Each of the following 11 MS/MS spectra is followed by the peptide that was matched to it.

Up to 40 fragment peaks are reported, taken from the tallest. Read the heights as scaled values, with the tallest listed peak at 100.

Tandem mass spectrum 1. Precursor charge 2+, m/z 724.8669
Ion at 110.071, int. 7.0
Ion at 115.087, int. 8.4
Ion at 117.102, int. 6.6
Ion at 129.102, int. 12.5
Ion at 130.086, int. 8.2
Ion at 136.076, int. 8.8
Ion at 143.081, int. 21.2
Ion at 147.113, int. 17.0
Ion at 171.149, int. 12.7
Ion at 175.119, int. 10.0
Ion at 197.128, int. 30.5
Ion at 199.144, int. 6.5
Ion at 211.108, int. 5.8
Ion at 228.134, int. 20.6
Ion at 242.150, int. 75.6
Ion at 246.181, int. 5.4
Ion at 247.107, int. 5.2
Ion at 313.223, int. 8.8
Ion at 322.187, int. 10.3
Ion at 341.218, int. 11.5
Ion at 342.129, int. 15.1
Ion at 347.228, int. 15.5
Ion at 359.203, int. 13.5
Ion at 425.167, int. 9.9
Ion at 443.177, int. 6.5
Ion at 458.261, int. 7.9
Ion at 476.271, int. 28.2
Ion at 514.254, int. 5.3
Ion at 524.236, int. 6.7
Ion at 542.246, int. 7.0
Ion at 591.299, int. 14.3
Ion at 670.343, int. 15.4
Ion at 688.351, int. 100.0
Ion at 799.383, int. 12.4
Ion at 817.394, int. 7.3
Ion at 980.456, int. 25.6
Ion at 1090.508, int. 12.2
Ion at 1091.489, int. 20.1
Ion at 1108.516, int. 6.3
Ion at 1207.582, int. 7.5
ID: AAVVQYEPDETVK
Confidence: secure
Bonds covered: 11 of 12
Observed mass: 1447.719 Da
Matched peaks: 147.113: y1, 246.181: y2, 347.228: y3, 476.271: y4, 591.299: y5, 688.351: y6, 817.394: y7, 980.456: y8, 1108.516: y9, 1207.582: y10, 143.081: b2, 242.150: b3, 341.218: b4, 129.102: y1-H2O, 130.086: y1-NH3, 458.261: y4-H2O, 670.343: y6-H2O, 799.383: y7-H2O, 1090.508: y9-H2O, 1091.489: y9-NH3, 115.087: a2, 313.223: a4, 171.149: int. VV-CO, 199.144: int. VV, 228.134: int. VQ, 342.129: int. EPD, 443.177: int. PDET, 542.246: int. PDETV, 136.076: immonium Y

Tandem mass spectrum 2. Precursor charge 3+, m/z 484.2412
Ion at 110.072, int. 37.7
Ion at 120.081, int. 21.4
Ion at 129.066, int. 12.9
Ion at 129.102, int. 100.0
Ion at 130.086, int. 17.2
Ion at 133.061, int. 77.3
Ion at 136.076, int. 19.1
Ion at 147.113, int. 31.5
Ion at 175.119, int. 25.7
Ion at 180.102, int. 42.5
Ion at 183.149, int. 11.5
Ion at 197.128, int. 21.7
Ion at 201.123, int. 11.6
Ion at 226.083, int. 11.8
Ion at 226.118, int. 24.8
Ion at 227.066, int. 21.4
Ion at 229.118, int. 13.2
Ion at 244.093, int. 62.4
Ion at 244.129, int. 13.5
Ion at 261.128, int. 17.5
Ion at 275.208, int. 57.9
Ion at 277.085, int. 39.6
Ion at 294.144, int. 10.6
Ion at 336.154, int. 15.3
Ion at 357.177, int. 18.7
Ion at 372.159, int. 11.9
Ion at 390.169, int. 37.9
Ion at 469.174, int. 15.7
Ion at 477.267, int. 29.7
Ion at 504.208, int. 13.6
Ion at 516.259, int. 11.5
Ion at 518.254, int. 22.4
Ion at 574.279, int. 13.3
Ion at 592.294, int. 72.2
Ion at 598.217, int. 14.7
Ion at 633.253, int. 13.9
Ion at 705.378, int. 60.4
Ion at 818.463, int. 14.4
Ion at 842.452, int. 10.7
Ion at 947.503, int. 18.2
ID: DQIM[Oxidation]EIIDSDKK
Confidence: secure
Bonds covered: 9 of 11
Observed mass: 1449.702 Da
Matched peaks: 147.113: y1, 275.208: y2, 477.267: y4, 592.294: y5, 705.378: y6, 818.463: y7, 947.503: y8, 244.093: b2, 357.177: b3, 504.208: b4, 633.253: b5, 129.102: y1-H2O, 130.086: y1-NH3, 574.279: y5-H2O, 226.083: b2-H2O, 227.066: b2-NH3, 201.123: int. ID-CO, 229.118: int. ID, 244.129: int. DK, 261.128: int. IM[Oxidation], 277.085: int. M[Oxidation]E, 372.159: int. IM[Oxidation]E-H2O, 390.169: int. IM[Oxidation]E

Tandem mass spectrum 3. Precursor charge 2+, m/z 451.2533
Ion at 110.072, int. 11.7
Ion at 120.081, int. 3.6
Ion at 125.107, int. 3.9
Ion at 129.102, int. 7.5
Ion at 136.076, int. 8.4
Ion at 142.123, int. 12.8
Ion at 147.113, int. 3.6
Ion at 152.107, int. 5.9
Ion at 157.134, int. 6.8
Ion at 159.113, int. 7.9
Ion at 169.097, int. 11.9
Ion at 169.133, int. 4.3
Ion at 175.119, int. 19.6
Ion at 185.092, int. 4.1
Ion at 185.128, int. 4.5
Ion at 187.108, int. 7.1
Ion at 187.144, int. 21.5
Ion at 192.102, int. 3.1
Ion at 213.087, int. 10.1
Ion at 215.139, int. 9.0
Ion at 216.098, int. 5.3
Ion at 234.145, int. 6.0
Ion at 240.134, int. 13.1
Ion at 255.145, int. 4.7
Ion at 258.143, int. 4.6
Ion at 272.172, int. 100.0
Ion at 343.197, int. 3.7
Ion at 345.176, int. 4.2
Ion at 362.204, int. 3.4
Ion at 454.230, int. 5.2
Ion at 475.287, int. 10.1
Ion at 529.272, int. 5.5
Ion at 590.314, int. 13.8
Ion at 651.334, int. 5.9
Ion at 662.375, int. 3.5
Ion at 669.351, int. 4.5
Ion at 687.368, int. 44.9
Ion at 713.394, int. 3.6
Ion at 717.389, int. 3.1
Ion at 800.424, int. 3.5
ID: LTPDLQSK
Confidence: secure
Bonds covered: 6 of 7
Observed mass: 900.492 Da
Matched peaks: 147.113: y1, 234.145: y2, 362.204: y3, 475.287: y4, 590.314: y5, 687.368: y6, 215.139: b2, 129.102: y1-H2O, 345.176: y3-NH3, 669.351: y6-H2O, 651.334: b6-NH3, 187.144: a2, 454.230: int. PDLQ

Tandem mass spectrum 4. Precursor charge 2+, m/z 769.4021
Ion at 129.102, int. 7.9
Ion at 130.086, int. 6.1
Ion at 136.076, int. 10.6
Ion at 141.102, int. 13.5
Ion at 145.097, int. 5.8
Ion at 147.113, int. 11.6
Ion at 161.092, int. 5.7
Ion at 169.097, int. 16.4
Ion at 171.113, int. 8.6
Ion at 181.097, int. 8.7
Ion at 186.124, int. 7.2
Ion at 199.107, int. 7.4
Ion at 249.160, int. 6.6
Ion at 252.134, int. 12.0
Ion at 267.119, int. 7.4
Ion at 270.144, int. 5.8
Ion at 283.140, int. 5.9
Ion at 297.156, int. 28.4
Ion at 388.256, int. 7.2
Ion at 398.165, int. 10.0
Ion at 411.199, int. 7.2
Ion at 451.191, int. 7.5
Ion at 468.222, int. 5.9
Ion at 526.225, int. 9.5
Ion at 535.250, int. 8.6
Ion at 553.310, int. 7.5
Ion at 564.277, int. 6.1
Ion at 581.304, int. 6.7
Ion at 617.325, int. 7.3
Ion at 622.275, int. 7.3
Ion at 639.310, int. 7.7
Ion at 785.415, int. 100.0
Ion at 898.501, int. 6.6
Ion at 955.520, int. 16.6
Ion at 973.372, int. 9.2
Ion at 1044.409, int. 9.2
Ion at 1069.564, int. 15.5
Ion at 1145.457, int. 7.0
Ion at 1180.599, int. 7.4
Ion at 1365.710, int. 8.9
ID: ATPAQNGLPANDQLK
Confidence: secure
Bonds covered: 9 of 14
Observed mass: 1536.790 Da
Matched peaks: 147.113: y1, 388.256: y3, 617.325: y5, 785.415: y7, 898.501: y8, 955.520: y9, 1069.564: y10, 1365.710: y13, 270.144: b3, 129.102: y1-H2O, 130.086: y1-NH3, 1180.599: y11-NH3, 252.134: b3-H2O, 145.097: a2, 141.102: int. PA-CO, 169.097: int. PA, 171.113: int. GL, 181.097: int. TP-H2O, 199.107: int. TP, 283.140: int. PAN, 297.156: int. PAQ, 398.165: int. PAND, 411.199: int. PAQN, 468.222: int. PAQNG, 526.225: int. PANDQ, 581.304: int. PAQNGL, 639.310: int. PANDQL

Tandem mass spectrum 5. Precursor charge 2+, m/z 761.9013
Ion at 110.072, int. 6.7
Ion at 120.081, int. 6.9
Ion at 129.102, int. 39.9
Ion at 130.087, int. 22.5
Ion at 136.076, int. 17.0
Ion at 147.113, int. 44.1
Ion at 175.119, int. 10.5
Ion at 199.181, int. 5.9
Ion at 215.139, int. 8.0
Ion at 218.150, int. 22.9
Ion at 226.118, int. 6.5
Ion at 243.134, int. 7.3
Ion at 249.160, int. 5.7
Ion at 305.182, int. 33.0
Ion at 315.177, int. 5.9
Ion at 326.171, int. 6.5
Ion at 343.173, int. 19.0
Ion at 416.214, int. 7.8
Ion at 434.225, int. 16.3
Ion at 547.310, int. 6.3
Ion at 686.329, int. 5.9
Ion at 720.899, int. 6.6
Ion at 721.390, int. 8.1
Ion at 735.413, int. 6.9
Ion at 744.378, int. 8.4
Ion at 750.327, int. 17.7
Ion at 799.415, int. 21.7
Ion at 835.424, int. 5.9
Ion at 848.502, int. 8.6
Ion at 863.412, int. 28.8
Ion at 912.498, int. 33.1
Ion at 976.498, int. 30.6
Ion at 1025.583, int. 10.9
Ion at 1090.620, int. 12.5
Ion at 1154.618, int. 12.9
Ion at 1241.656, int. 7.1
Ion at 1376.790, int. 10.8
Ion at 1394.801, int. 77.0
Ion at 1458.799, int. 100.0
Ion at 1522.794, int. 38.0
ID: RADM[Oxidation]M[Oxidation]LILIESAK
Confidence: secure
Bonds covered: 8 of 12
Observed mass: 1521.788 Da
Matched peaks: 147.113: y1, 218.150: y2, 305.182: y3, 434.225: y4, 547.310: y5, 343.173: b3, 750.327: b6, 863.412: b7, 976.498: b8, 129.102: y1-H2O, 130.087: y1-NH3, 416.214: y4-H2O, 686.329: b6-CH4SO, 799.415: b7-CH4SO, 912.498: b8-CH4SO, 1025.583: b9-CH4SO, 1154.618: b10-CH4SO, 1241.656: b11-CH4SO, 315.177: a3, 1522.794: prec

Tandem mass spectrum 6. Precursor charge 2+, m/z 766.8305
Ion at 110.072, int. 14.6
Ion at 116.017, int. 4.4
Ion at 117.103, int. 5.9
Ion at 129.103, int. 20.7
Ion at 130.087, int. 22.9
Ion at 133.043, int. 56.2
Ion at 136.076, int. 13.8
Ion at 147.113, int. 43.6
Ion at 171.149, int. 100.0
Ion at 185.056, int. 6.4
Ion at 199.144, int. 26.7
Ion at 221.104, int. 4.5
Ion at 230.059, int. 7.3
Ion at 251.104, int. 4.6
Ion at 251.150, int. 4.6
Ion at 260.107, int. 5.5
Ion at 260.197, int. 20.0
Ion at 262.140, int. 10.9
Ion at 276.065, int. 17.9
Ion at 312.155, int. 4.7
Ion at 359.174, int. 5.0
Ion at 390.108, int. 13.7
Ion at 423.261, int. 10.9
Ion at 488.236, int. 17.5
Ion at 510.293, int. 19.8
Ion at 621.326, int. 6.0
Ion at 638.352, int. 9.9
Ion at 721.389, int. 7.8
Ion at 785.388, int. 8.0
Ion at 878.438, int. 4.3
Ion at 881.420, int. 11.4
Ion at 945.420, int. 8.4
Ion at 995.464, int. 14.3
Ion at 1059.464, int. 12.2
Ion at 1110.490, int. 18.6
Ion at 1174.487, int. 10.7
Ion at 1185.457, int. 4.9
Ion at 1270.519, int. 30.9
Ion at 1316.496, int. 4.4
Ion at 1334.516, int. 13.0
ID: VVC[Carbamidomethyl]DNC[Carbamidomethyl]M[Oxidation]QSYIK
Confidence: secure
Bonds covered: 10 of 11
Observed mass: 1531.646 Da
Matched peaks: 147.113: y1, 260.197: y2, 423.261: y3, 510.293: y4, 638.352: y5, 785.388: y6, 945.420: y7, 1059.464: y8, 1174.487: y9, 1334.516: y10, 199.144: b2, 359.174: b3, 129.103: y1-H2O, 130.087: y1-NH3, 621.326: y5-NH3, 721.389: y6-CH4SO, 881.420: y7-CH4SO, 995.464: y8-CH4SO, 1110.490: y9-CH4SO, 1270.519: y10-CH4SO, 171.149: a2, 251.104: int. SY, 260.107: int. VC[Carbamidomethyl], 276.065: int. C[Carbamidomethyl]D, 390.108: int. C[Carbamidomethyl]DN, 133.043: immonium C(cam), 136.076: immonium Y

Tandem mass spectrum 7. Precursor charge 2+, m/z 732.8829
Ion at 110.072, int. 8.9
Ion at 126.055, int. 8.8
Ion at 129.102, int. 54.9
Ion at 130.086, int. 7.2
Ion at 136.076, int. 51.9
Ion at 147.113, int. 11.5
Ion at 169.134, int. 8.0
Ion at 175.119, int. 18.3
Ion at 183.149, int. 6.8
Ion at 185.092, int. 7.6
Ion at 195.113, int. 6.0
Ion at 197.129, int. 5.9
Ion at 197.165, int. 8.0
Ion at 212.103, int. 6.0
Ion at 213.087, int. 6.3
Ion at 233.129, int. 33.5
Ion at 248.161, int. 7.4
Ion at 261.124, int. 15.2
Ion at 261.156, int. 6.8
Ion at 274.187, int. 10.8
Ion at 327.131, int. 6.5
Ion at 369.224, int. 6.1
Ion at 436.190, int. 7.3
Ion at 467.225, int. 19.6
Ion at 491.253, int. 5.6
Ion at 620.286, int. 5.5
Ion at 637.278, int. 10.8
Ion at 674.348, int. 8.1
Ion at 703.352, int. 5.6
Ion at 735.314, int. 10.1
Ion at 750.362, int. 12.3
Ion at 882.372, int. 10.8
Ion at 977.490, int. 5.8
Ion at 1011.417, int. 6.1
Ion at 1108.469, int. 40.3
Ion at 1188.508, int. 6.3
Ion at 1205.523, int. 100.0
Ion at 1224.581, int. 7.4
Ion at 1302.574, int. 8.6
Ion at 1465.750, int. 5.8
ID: KIEFVDIENETK
Confidence: probable
Bonds covered: 4 of 11
Observed mass: 1463.751 Da
Matched peaks: 147.113: y1, 248.161: y2, 491.253: y4, 620.286: y5, 129.102: y1-H2O, 130.086: y1-NH3

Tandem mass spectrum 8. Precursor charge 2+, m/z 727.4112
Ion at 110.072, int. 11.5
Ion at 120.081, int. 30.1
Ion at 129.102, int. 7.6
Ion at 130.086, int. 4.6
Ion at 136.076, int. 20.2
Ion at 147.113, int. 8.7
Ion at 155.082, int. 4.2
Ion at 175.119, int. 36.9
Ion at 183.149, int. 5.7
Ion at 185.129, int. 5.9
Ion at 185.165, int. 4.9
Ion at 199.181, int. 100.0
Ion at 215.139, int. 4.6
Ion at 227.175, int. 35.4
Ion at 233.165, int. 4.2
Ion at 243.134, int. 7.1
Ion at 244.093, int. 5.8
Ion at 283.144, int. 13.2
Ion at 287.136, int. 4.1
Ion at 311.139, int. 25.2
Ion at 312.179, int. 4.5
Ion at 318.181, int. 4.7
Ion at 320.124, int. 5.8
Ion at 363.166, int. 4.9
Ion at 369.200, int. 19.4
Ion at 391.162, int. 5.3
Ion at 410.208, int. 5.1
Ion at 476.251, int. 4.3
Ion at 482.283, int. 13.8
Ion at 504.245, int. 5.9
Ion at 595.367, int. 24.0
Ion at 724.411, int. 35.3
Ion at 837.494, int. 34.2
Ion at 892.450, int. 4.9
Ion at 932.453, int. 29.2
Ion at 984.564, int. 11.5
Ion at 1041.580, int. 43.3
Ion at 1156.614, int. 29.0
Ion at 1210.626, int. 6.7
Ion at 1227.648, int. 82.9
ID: LIADGFIELLGHR
Confidence: secure
Bonds covered: 11 of 12
Observed mass: 1452.808 Da
Matched peaks: 175.119: y1, 312.179: y2, 369.200: y3, 482.283: y4, 595.367: y5, 724.411: y6, 837.494: y7, 984.564: y8, 1041.580: y9, 1156.614: y10, 1227.648: y11, 227.175: b2, 1210.626: y11-NH3, 199.181: a2, 185.129: int. IA, 215.139: int. IE-CO, 243.134: int. IE, 244.093: int. ADG, 318.181: int. GFI, 320.124: int. DGF, 391.162: int. ADGF, 110.072: immonium H, 120.081: immonium F

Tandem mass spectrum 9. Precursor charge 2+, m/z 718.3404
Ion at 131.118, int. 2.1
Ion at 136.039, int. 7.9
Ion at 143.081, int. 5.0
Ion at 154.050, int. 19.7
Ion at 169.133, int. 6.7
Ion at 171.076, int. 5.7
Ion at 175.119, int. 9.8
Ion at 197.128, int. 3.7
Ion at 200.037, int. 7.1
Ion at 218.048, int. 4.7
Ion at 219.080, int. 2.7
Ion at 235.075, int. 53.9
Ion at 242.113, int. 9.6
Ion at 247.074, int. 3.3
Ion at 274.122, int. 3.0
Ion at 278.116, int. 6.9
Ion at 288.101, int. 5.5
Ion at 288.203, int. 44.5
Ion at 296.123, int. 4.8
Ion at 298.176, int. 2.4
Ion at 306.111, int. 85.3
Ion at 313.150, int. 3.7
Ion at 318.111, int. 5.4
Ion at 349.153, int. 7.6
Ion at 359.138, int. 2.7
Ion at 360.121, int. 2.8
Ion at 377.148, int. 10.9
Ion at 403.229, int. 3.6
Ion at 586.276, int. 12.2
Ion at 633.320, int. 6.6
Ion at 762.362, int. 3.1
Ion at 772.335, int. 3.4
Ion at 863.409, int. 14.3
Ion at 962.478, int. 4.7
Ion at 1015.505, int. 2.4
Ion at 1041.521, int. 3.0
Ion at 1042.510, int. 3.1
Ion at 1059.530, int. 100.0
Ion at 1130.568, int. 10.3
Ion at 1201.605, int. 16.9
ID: MSSAPMGEARGSVR
Confidence: probable
Bonds covered: 5 of 13
Observed mass: 1434.666 Da
Matched peaks: 175.119: y1, 962.478: y9, 1059.530: y10, 1130.568: y11, 219.080: b2, 306.111: b3, 377.148: b4, 1041.521: y10-H2O, 1042.510: y10-NH3, 288.101: b3-H2O, 359.138: b4-H2O, 278.116: a3, 349.153: a4, 318.111: int. MGE

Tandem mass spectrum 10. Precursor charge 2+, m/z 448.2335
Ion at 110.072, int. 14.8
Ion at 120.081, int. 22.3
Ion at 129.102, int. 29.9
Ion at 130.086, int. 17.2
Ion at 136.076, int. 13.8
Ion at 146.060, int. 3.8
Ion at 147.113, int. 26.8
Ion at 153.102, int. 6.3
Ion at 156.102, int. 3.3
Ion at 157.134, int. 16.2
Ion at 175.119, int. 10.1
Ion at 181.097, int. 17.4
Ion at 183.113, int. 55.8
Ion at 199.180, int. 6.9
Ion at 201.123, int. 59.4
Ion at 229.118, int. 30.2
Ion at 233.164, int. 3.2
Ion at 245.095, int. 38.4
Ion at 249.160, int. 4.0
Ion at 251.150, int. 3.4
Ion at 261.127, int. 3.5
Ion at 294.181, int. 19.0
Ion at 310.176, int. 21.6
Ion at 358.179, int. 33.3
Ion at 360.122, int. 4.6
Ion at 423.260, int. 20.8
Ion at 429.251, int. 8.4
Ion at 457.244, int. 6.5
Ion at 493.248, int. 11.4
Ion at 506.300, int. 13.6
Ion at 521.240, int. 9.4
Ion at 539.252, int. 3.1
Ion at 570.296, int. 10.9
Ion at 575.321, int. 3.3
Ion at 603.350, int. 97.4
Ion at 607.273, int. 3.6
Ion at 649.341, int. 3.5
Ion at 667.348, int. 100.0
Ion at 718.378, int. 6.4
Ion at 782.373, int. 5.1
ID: LDPM[Oxidation]LYK
Confidence: secure
Bonds covered: 6 of 6
Observed mass: 894.452 Da
Matched peaks: 147.113: y1, 310.176: y2, 423.260: y3, 570.296: y4, 667.348: y5, 782.373: y6, 229.118: b2, 129.102: y1-H2O, 130.086: y1-NH3, 506.300: y4-CH4SO, 603.350: y5-CH4SO, 718.378: y6-CH4SO, 201.123: a2, 358.179: int. PM[Oxidation]L, 360.122: int. DPM[Oxidation], 521.240: int. PM[Oxidation]LY, 136.076: immonium Y

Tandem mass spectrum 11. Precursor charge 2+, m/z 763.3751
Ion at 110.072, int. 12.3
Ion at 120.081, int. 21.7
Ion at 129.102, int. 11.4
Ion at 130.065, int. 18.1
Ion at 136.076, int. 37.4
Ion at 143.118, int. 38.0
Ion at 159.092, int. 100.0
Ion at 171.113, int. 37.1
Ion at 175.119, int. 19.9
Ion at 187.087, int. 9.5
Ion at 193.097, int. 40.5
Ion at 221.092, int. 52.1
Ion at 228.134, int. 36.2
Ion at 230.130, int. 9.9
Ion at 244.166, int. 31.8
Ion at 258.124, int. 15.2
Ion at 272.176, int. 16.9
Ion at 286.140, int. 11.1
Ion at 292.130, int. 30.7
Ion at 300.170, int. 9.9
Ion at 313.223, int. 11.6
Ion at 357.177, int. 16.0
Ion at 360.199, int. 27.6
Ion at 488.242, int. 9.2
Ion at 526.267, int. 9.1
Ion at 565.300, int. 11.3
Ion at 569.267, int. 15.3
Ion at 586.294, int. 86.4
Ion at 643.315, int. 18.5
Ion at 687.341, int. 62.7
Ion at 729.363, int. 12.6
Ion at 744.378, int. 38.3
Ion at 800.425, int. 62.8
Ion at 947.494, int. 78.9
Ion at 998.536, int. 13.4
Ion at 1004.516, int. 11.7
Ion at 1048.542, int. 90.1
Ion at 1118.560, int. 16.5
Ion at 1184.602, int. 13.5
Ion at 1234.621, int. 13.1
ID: GYAWTFLTPEQGR
Confidence: secure
Bonds covered: 9 of 12
Observed mass: 1524.736 Da
Matched peaks: 175.119: y1, 360.199: y3, 586.294: y5, 687.341: y6, 800.425: y7, 947.494: y8, 1048.542: y9, 1234.621: y10, 221.092: b2, 292.130: b3, 569.267: y5-NH3, 193.097: a2, 230.130: int. AW-CO, 258.124: int. AW, 120.081: immonium F, 136.076: immonium Y, 159.092: immonium W

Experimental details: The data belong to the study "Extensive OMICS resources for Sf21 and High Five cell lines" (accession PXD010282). Organisms in this study: Spodoptera frugiperda and Trichoplusia ni. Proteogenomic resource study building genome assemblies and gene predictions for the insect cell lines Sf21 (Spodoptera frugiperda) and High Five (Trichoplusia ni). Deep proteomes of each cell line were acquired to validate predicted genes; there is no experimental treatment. Digestion enzyme: trypsin. Fragments with a clear isotope pattern were recalculated as singly charged ions.